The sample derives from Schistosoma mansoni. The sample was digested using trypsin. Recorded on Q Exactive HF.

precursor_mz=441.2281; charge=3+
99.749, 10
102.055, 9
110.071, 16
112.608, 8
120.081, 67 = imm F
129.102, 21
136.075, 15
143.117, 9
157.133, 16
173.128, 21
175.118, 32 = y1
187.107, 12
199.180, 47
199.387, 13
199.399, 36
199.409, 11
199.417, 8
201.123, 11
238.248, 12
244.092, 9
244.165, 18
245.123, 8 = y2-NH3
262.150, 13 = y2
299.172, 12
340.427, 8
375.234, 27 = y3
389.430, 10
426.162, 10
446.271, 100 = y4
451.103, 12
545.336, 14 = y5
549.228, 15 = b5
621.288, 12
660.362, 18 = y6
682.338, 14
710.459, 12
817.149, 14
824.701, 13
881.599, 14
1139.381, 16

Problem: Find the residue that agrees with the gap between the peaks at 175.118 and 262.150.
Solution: Peak-to-peak difference 87.032; matches serine (S), residue mass 87.032.

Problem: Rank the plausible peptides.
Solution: TQDFGIDVAISR
Match confidence: 99%

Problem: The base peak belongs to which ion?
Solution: m/z 446.271 is identified as y4, representing the last 4 residues (AISR), charge 1+.